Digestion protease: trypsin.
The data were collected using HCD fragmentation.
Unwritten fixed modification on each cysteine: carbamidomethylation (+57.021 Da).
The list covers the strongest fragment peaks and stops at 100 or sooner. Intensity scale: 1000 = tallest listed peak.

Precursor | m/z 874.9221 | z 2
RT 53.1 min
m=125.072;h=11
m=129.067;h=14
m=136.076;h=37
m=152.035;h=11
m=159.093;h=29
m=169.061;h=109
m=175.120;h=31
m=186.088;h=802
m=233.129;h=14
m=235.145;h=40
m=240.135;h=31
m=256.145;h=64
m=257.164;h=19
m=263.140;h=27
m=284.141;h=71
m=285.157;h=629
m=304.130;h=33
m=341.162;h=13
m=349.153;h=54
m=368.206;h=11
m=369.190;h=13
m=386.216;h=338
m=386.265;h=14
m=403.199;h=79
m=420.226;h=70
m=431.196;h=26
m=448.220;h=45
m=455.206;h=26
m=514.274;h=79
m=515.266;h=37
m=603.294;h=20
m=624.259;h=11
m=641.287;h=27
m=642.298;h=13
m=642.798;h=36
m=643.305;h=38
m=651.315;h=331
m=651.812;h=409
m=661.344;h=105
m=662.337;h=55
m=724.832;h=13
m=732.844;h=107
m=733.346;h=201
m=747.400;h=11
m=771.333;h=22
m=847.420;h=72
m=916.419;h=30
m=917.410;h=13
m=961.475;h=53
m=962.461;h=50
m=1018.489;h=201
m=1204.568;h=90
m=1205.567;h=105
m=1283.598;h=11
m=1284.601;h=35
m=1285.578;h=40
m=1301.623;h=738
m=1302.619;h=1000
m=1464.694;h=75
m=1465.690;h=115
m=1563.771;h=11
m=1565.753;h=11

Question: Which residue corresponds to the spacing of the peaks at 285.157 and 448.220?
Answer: The observed gap, 163.063, agrees with the residue mass of tyrosine (Y), 163.063.

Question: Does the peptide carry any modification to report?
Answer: No, nothing to report.

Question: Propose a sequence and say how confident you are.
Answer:
- GQVYPWGNWFQPNR [high, 99%]

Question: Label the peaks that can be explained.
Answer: 136.076 imm(Y), 159.093 imm(W), 169.061 b2-NH3, 175.120 y1, 186.088 b2, 235.145 internal VY-CO, 256.145 internal PW-CO, 257.164 a3, 263.140 internal VY, 284.141 internal PW, 285.157 b3, 341.162 internal PWG, 368.206 y3-H2O, 369.190 y3-NH3, 386.216 y3, 420.226 a4, 431.196 b4-NH3, 448.220 b4, 455.206 internal PWGN, 514.274 y4, 641.287 internal PWGNW, 642.798 y10-NH3(2+), 643.305 y10-NH3(2+) isotope, 651.315 y10(2+), 651.812 y10(2+) isotope, 661.344 y5, 732.844 y11(2+), 847.420 y6, 961.475 y7, 1018.489 y8, 1204.568 y9, 1205.567 y9 isotope, 1284.601 y10-NH3, 1301.623 y10, 1302.619 y10 isotope, 1464.694 y11, 1465.690 y11 isotope